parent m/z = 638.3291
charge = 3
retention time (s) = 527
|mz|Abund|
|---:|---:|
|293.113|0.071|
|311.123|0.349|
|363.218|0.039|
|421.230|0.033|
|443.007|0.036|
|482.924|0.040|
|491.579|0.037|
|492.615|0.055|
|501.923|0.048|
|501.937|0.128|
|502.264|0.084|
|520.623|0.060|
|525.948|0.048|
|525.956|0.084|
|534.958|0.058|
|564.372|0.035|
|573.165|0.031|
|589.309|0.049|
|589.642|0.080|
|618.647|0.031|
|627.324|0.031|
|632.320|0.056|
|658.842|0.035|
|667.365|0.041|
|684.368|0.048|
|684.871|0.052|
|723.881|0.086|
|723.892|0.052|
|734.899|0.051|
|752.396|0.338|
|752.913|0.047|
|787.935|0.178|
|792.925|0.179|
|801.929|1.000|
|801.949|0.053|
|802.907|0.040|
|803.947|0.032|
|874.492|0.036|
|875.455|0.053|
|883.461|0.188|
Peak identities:
- 311.123: y2
- 363.218: b3
- 723.881: b14^2
- 752.396: b15^2
- 801.929: b16^2
- 883.461: b17^2
- 293.113: y2-18
- 792.925: b16-18^2
- 632.320: prec-18^3
Suggested sequence: HPKTKAFVTHGGANGVYE - 90%
Mods: none; Order not shown by the fragments: H1-K3, T4-N14

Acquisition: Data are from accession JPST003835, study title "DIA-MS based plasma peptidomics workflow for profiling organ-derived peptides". The sample was sourced from Mus musculus. Protease treatment was omitted before the peptides were measured. The spectra were recorded on timsTOF HT.